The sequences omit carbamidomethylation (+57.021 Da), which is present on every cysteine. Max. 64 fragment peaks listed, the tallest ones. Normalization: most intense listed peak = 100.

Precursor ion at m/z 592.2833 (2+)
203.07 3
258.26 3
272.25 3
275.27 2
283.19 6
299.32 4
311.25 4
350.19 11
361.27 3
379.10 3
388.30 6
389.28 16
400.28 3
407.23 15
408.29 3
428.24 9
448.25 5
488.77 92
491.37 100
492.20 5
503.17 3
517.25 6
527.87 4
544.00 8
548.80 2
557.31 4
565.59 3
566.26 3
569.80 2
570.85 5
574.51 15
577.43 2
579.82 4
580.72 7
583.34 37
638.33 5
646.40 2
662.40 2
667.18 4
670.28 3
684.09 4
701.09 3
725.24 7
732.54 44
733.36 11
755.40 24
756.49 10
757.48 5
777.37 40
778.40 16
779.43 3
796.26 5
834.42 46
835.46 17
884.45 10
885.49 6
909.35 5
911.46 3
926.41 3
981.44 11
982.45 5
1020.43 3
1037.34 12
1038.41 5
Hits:
1) SDFGPYEIQK (prob. 0.99)
Mass error: -3.1 ppm
Explained intensity: 52%
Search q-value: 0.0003
Residues whose order the peaks leave open: P5-Y6
Labelled peaks: {"y2": 275.27, "y3": 388.30, "y4": 517.25, "y6": 777.37, "y6^2": 389.28, "y7": 834.42, "y8": 981.44, "y8^2": 491.37, "y9^2": 548.80, "b2": 203.07, "b3": 350.19, "b4": 407.23, "b6": 667.18, "b7": 796.26, "b8": 909.35, "b9": 1037.34, "y5-18": 662.40, "b9-17": 1020.43, "a4": 379.10, "parent-18^2": 583.34, "b4+i": 408.29, "y6+i": 778.40, "y7+i": 835.46, "y8+i": 982.45, "b9+i": 1038.41}

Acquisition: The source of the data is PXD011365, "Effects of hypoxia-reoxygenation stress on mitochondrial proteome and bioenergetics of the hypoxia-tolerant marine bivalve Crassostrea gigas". Sample organism: Magallana gigas. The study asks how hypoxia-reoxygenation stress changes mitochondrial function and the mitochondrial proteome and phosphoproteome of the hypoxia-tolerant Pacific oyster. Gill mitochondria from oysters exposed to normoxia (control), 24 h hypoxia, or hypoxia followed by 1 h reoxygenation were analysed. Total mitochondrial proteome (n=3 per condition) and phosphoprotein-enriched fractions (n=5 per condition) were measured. Conditions of this sample: material: gill mitochondria; extract: phosphoprotein-enriched mitochondrial proteins. Proteolytic enzyme: trypsin. Fragment masses are of low resolution, good to about 0.5 m/z.